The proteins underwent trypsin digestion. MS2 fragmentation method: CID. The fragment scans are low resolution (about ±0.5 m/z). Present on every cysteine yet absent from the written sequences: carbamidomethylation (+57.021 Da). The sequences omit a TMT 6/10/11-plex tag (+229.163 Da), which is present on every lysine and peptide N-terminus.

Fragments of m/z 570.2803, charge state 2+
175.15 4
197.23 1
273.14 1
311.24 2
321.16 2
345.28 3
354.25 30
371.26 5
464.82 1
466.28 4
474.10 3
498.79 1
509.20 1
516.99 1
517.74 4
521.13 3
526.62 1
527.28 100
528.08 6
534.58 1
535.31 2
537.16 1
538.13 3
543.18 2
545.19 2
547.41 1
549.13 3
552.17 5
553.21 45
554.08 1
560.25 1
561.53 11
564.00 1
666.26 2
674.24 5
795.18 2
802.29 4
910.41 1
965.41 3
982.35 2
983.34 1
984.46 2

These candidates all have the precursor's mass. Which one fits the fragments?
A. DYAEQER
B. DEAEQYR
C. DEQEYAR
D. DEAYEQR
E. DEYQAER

B. Compare the matched b and y ions: 5 for A, 10 for B, 7 for C, 7 for D and 6 for E.

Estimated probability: 0.99
Fragment assignments: {"527.28": "b3-H2O", "561.53": "precursor-H2O++", "674.24": "b4", "802.29": "b5", "175.15": "y1", "466.28": "y3", "345.28": "b1", "965.41": "b6", "474.10": "b2", "666.26": "y5", "545.19": "b3"}